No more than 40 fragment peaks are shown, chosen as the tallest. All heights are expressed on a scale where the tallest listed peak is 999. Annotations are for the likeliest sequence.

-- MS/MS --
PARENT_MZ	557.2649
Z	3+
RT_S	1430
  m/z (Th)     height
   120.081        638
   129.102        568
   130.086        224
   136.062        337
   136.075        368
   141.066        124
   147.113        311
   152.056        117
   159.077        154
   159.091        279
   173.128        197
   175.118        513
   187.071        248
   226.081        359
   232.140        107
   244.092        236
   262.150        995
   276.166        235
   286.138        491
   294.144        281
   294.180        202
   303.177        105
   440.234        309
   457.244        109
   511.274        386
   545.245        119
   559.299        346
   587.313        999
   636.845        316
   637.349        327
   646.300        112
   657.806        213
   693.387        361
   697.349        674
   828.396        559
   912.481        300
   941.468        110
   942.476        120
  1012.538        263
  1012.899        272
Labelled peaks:
* 697.349 = y5
* 828.396 = y6
* 175.118 = y1
* 286.138 = IDG internal
* 511.274 = y4
* 226.081 = b2-H2O
* 440.234 = y3
* 159.091 = immonium W
* 244.092 = b2
* 942.476 = y7 iso1
* 941.468 = y7
* 303.177 = y2
Putative IDs:
#1 ENIDGEALMWAHQR (prob. 0.99)
Formula: C71H108N22O23S; Error: +3.0 ppm; Backbone bonds with an ion: 8 of 13; From protein: Cobaltochelatase subunit CobT (CCNA_00708, A0A0H3C7M1); Residues: 507-520; Observed mass: 1668.773 Da; Residues whose order the peaks leave open: E1-N2, I3-A7

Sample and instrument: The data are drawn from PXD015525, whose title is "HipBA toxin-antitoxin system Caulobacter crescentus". This one is from Caulobacter vibrioides NA1000. The sample: strain: NA1000; material: cells; genotype: wild type; time: exponential phase; medium: PYE; extract: SCX fraction, IMAC phosphopeptide enrichment. The digesting enzyme was trypsin. For these measurements the instrument was Q Exactive and fragmentation was done by HCD.